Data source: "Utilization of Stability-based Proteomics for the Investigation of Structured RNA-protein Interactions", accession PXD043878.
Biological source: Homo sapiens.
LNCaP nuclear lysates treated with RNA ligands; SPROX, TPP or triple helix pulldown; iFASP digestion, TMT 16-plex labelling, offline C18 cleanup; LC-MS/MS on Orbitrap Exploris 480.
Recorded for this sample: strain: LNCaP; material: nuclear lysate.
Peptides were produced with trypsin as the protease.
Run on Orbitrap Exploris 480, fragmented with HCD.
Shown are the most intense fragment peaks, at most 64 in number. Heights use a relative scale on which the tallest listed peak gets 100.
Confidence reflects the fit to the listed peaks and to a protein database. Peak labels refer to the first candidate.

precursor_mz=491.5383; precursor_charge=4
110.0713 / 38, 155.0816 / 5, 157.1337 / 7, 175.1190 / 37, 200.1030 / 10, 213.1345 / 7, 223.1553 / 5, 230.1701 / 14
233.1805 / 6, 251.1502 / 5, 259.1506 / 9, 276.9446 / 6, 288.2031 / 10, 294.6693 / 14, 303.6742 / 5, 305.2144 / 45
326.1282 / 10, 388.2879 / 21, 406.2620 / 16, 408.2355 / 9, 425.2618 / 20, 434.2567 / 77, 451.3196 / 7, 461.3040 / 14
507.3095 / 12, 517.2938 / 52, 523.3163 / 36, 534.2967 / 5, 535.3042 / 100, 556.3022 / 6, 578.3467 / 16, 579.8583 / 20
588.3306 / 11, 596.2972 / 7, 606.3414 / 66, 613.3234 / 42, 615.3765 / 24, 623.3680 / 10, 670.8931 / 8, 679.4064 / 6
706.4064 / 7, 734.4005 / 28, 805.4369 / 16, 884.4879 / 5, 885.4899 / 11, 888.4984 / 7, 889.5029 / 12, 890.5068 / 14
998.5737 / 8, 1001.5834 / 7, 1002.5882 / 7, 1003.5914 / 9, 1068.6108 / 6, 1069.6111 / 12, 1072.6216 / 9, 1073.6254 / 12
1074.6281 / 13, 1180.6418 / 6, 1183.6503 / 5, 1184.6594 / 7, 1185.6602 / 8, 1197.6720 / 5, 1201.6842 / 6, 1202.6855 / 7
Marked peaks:
y1 +R	175.12
y2 +I	288.20
y3 +H	425.26
y3++	213.13
y4 +M	556.30
y5 +G	613.32
y6++ +K(+304.21)	523.32
y7++ +I	579.86
y8++ +A	615.38
y9++ +Q	679.41
b1 +(+304.21)-E	434.26
b2 +T	535.30
b3 +A	606.34
b4 +Q	734.40
b5 +A	805.44
y3-NH3	408.24
y5-NH3	596.30
y9-NH3++	670.89
y10-NH3++	706.41
b2-H2O	517.29
b3-H2O	588.33
a1	406.26
a2	507.31
a3	578.35
int(AQ)	200.10
int(HI-CO)	223.16
int(HI)	251.15
int(GMH)	326.13
immonium H	110.07
cleaved tag	305.21
Putative IDs:
  (+304.21)-ETAQAIK(+304.21)GMHIR 99%
Modifications: a TMTpro tag on the N-terminus and a TMTpro tag on K7 | Molecular formula: C73[13C]14H149N21[15N]4O23S | Precursor mass error: -4.5 ppm | Matched intensity: 72% | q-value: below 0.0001 | Source protein: Large ribosomal subunit protein uL22 (RPL17, P18621) | Protein positions: 31-42 | Species: Homo sapiens | Order not shown by the fragments: none